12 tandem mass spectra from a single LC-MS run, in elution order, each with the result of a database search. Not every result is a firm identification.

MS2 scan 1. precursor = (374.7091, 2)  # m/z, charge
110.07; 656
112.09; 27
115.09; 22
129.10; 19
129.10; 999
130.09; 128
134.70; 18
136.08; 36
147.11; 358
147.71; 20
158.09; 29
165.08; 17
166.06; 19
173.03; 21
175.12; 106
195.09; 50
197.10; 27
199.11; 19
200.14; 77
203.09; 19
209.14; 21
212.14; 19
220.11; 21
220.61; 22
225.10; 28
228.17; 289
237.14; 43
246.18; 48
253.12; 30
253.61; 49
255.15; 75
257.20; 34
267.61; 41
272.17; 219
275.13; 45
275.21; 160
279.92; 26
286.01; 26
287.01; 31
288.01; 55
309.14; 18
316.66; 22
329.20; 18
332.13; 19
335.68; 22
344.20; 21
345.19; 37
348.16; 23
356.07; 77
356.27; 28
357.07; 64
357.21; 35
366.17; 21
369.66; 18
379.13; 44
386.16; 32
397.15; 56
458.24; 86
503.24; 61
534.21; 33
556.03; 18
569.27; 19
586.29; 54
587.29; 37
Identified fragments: -
Proposed peptide: no peptide assigned

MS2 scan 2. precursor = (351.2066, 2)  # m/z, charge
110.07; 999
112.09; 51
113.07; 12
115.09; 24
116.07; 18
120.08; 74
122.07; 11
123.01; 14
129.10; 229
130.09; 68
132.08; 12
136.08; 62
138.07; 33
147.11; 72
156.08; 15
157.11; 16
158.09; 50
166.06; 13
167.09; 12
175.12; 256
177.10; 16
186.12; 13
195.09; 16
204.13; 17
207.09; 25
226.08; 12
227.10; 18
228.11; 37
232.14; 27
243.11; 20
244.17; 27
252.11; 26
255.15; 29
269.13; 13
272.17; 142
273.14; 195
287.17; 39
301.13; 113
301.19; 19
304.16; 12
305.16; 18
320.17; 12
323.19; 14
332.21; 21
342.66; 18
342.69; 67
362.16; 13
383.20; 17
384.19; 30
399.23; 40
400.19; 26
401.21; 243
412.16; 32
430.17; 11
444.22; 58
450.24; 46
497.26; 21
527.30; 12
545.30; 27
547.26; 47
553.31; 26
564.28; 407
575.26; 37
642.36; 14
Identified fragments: -
Proposed peptide: no reliable match

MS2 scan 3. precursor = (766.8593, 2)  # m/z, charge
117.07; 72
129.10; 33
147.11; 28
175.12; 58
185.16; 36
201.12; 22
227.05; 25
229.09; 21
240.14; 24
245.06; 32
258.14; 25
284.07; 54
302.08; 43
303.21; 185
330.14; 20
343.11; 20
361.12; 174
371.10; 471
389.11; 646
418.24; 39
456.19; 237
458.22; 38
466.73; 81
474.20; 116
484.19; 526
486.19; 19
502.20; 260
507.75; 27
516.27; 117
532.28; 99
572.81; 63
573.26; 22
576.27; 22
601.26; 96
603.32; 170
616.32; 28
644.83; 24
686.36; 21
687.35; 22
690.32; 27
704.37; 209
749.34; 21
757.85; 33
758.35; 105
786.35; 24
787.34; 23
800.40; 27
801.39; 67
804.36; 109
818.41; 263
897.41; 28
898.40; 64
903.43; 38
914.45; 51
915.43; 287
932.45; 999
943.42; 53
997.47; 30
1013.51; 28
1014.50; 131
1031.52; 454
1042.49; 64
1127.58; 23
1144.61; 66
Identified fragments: -
Proposed peptide: no confident match

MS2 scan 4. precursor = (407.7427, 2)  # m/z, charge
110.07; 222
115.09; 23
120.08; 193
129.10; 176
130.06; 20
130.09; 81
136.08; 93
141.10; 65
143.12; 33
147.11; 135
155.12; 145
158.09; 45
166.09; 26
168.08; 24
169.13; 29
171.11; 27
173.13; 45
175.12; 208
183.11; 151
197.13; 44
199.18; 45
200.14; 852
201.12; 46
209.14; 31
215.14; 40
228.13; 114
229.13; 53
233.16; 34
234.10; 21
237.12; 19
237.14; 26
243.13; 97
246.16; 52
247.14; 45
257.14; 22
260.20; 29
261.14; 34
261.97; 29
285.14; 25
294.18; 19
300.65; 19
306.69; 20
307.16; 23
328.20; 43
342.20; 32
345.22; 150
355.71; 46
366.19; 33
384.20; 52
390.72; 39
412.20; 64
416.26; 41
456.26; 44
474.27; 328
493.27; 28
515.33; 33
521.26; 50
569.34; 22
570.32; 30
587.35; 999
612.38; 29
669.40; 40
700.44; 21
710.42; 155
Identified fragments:
ion	m/z
y1-NH3	158.09
y1	175.12
a2	200.14
b2	228.13
y2-NH3	229.13
y2	246.16
y5(2+)	294.18
internal-IDI	342.20
y4-H2O	456.26
y4	474.27
y5-NH3	570.32
y5	587.35
Proposed peptide: QVIDIAR, doubtful
Another precursor seems to contribute: FGPVLQR, 2+, precursor 408.74. Ions: y3 416.26, y4 515.33, y5 612.38, y6 669.40

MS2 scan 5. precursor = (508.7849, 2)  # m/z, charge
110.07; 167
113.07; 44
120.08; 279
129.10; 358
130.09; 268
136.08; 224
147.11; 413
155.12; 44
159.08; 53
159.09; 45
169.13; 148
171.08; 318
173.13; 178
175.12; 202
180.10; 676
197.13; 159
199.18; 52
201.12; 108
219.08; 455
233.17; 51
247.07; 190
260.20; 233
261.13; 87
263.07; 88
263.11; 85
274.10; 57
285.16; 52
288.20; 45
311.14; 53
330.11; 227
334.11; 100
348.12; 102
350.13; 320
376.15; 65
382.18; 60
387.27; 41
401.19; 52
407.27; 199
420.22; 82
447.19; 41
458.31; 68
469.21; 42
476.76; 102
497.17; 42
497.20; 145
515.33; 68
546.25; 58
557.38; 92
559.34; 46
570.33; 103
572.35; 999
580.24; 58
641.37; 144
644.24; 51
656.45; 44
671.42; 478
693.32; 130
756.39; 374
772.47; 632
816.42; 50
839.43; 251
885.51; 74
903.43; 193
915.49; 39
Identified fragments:
ion	m/z
y1-H2O	129.10
y1-NH3	130.09
y1	147.11
b2	159.08
y2	260.20
b3	274.10
y5	559.34
Proposed peptide: TGDAIAIDIK, leaning

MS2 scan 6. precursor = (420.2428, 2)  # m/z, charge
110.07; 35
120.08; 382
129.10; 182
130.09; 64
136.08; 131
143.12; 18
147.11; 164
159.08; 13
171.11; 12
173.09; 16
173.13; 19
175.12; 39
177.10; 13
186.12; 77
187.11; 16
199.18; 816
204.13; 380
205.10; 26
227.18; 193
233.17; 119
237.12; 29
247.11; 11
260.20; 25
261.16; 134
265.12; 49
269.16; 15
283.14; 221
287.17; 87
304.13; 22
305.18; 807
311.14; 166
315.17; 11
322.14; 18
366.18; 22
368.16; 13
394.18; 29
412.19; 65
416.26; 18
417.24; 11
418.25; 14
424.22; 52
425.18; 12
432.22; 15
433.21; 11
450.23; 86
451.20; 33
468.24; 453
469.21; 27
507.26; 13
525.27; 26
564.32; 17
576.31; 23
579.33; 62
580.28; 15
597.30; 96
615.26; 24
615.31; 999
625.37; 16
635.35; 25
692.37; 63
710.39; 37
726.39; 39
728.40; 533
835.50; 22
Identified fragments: -
Proposed peptide: unknown

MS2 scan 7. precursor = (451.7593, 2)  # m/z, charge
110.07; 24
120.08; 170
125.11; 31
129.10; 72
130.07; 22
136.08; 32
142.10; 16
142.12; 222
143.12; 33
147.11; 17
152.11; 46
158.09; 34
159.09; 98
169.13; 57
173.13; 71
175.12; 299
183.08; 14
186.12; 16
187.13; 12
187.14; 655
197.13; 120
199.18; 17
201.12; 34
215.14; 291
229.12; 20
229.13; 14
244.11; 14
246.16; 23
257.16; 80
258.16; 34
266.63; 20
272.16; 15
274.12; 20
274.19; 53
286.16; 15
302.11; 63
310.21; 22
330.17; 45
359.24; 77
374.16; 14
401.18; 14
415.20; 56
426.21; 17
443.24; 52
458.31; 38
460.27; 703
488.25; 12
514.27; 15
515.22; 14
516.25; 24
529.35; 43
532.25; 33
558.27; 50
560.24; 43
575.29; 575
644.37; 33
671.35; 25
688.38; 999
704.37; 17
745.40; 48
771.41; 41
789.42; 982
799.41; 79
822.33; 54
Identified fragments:
ion	m/z
y1-NH3	158.09
immonium W	159.09
y1	175.12
a2	187.14
b2-H2O	197.13
internal-ID-CO	201.12
b2	215.14
internal-ID	229.12
y2-NH3	257.16
internal-WV-CO	258.16
internal-DW-CO	274.12
y2	274.19
internal-WV	286.16
internal-DW	302.11
b3-H2O	310.21
internal-TID	330.17
internal-DWV	401.18
internal-IDW	415.20
parent-NH3(2+)	443.24
y3	460.27
internal-TIDW	516.25
y4-NH3	558.27
y4	575.29
y5-NH3	671.35
y5	688.38
y6-H2O	771.41
y6	789.42
Proposed peptide: ITIDWVR, confident
Calculated mass: 901.5022 Da; Precursor mass error: +2.1 ppm; Share of listed intensity explained: 78%; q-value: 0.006

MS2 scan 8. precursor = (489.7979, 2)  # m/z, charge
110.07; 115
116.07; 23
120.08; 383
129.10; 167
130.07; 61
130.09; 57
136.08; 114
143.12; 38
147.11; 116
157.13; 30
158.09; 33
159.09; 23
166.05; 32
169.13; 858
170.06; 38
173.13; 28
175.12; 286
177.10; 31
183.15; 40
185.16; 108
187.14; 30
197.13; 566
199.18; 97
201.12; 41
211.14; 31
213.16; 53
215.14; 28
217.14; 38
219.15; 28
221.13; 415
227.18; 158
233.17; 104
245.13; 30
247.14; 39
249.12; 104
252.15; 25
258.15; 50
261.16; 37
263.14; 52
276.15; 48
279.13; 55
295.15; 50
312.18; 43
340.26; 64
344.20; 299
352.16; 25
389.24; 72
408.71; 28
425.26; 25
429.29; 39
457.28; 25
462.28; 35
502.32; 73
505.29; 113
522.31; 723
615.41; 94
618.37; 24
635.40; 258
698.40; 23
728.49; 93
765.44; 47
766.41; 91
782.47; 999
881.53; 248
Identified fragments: -
Proposed peptide: no confident match

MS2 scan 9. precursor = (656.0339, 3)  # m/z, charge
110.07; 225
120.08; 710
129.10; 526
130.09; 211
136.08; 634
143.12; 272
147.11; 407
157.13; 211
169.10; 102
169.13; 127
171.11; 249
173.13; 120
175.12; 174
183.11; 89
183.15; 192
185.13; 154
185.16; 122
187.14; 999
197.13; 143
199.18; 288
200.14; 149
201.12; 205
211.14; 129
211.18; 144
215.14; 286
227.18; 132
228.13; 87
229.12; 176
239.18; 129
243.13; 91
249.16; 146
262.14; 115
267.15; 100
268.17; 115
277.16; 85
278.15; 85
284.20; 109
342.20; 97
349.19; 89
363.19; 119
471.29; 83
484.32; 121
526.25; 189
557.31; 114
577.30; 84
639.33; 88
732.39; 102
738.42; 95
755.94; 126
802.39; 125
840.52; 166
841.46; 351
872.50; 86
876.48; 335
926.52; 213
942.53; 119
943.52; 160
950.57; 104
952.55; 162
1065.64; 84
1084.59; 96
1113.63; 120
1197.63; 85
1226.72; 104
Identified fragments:
ion	m/z
y1-H2O	129.10
y1-NH3	130.09
immonium Y	136.08
y1	147.11
a2	187.14
b2-H2O	197.13
b2	215.14
y2	262.14
internal-EIV	342.20
y3	363.19
y4	526.25
y5	639.33
y6	802.39
y14(2+)	876.48
b8	952.55
b9	1065.64
Proposed peptide: TILLRPEEIVYIYTDK, confident
Calculated mass: 1965.0823 Da; Precursor mass error: -1.2 ppm; Share of listed intensity explained: 38%; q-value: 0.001
Another precursor seems to contribute: LGIGDVTRPLAPVVVEAMK, 3+, precursor 655.71. Ions: b2 171.11, y2 278.15, b3 284.20, y3 349.19, y5 577.30, y9 943.52

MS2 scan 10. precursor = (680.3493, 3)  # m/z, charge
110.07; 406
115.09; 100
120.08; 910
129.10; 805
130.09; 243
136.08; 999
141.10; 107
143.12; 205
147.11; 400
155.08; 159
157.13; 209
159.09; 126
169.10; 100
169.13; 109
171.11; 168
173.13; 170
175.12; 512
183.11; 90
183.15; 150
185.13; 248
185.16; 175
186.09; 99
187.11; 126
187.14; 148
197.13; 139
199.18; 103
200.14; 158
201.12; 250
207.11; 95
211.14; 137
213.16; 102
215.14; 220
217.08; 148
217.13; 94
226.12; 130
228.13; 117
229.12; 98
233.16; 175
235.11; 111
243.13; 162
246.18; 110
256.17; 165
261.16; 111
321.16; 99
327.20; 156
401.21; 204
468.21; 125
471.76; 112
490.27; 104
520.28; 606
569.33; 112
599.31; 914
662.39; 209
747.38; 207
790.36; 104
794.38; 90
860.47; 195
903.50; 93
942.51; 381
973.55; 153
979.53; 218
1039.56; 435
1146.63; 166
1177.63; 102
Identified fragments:
ion	m/z
y1-H2O	129.10
y1-NH3	130.09
immonium Y	136.08
y1	147.11
y2-H2O	200.14
y2-NH3	201.12
y9(2+)	490.27
y6	662.39
y9	979.53
Proposed peptide: ETALC[+57.0215]IVMAAPGYPLAYAK, doubtful

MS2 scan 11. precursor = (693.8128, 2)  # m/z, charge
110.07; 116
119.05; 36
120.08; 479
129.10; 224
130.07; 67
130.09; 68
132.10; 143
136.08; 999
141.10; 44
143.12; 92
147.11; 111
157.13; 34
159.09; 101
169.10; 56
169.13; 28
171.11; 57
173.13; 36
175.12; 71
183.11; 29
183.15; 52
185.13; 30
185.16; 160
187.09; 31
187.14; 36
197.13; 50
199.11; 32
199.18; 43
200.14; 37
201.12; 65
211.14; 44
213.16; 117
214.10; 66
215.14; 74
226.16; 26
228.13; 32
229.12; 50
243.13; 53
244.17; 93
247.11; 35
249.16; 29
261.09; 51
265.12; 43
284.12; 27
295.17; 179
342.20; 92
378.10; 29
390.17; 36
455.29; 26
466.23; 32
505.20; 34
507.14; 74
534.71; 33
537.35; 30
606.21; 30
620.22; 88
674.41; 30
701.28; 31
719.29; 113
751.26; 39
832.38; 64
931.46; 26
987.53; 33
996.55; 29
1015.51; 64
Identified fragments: -
Proposed peptide: none found

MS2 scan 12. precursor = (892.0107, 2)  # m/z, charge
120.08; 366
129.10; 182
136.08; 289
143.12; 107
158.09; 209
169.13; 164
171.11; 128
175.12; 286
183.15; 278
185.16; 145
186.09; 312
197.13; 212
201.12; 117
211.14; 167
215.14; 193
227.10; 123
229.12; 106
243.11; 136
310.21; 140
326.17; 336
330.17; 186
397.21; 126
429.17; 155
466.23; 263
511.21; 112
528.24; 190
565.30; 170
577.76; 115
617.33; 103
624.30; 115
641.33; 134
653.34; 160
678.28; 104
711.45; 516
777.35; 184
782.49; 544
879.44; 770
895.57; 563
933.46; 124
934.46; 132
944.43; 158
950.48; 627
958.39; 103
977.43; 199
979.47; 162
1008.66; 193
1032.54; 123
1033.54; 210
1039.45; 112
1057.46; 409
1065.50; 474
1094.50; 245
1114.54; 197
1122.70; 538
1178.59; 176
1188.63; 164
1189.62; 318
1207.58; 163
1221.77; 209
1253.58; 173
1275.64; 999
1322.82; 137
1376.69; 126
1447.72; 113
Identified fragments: -
Proposed peptide: not identified

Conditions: Digestion: trypsin. Instrument = Orbitrap Exploris 480; fragmentation = HCD.